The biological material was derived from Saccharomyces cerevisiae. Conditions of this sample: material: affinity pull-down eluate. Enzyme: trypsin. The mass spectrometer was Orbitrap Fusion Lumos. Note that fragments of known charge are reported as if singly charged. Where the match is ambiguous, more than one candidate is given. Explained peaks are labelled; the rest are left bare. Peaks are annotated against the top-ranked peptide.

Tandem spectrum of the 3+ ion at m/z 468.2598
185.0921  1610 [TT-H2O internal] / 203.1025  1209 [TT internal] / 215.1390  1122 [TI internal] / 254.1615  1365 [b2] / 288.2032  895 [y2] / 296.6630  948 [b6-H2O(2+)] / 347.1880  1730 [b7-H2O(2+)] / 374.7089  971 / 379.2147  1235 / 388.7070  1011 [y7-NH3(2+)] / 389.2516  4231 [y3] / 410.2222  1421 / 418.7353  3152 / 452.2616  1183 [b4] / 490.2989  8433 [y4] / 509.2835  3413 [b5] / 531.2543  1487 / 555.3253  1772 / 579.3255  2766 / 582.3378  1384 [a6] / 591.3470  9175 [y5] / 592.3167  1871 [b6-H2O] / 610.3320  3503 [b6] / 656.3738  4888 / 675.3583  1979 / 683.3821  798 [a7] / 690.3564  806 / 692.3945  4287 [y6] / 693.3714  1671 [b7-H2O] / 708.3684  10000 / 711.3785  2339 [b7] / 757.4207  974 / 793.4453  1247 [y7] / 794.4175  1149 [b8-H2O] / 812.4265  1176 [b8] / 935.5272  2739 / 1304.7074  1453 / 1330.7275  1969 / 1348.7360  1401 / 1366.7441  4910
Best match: RPPTGTTTTTTIR
Match confidence: high, 99%
Also possible: none
PTMs: none; Chemical formula: C58H103N19O21; Intensity explained: 56%; Cleavages seen: 9 of 12; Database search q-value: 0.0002; Species: Saccharomyces cerevisiae; Precursor neutral mass: 1401.758 Da